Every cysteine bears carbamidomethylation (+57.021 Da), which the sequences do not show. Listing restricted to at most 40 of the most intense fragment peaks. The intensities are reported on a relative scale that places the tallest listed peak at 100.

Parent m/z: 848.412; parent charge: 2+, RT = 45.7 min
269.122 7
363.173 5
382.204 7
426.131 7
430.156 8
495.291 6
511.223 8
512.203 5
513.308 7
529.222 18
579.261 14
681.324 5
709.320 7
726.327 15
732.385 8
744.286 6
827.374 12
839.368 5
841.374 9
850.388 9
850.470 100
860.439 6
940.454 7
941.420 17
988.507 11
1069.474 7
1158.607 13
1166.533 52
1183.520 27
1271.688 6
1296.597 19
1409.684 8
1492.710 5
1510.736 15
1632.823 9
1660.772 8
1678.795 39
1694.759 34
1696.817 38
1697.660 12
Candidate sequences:
1. GQTLLNQNTFTEDSK (moderate, 70%)
2. GQTLINQNTFTEDSK (very low, 25%)
Precursor neutral mass: 1694.809 Da
Peak assignments, taking the likeliest candidate:
579.261,y5
726.327,y6
827.374,y7
941.420,y8
1069.474,y9
1183.520,y10
1296.597,y11
1409.684,y12
1510.736,y13
513.308,b5
1492.710,y13-H2O
269.122,b3-H2O
382.204,b4-H2O
495.291,b5-H2O

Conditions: The study characterises the proteome of rainbow trout coelomic fluid and looks for proteins that explain why salmonid eggs stay viable after ovulation. Coelomic fluid from three salmonid species was compared with ovarian fluid from non-salmonid fishes. Rainbow trout coelomic fluid was also fractionated by gel filtration and anion exchange, and the fractions that preserved egg viability were analysed. Digest: trypsin. Analysis was carried out on timsTOF Pro.